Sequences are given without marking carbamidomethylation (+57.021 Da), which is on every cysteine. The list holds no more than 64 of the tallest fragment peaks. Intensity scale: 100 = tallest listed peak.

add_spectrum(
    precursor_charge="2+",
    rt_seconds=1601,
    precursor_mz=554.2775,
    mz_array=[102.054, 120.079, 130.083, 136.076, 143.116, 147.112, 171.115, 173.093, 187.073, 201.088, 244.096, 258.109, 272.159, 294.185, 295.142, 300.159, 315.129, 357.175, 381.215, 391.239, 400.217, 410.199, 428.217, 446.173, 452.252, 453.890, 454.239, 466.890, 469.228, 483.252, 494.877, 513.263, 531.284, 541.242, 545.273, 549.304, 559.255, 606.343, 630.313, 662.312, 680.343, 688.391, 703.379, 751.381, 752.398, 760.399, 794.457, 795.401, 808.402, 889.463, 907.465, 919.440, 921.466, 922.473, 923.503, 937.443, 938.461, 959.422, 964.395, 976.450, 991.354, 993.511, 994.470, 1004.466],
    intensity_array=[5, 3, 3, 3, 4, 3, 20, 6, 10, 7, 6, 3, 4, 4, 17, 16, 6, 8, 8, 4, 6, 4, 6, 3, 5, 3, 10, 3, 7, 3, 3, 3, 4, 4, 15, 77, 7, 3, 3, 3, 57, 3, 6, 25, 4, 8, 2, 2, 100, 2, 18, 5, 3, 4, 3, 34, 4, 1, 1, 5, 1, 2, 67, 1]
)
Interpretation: LGEGAMPASFK
Estimated probability: 99%
Elemental formula: C49H78N12O15S; Calculated monoisotopic mass: 1106.5430 Da; Bond coverage: 10 of 10; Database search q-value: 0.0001; Order taken from the database: none
Fragment matches:
y1+	147.112
y2+	294.185
y3+	381.215
y4+	452.252
y5+	549.304
y6+	680.343
y7+	751.381
y8+	808.402
y9+	937.443
y9++	469.228
y10+	994.470
b2+	171.115
b3+	300.159
b4+	357.175
b5+	428.217
b6+	559.255
y5-H2O+	531.284
y9-H2O+	919.440
y10-H2O+	976.450
b5-H2O+	410.199
b6-H2O+	541.242
a2+	143.116
a3+	272.159
a5+	400.217
parent-H2O++	545.273
internal-GE	187.073
internal-GEG	244.096
internal-EGA	258.109
internal-GEGA	315.129
immonium E	102.054
immonium F	120.079

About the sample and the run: Organism: Actinidia chinensis. Experimental condition: material: extracellular vesicles from pollen; treatment: germinated pollen; medium: germination medium (10% sucrose, boric acid, calcium nitrate). Protease: trypsin. Recorded on TripleTOF 6600.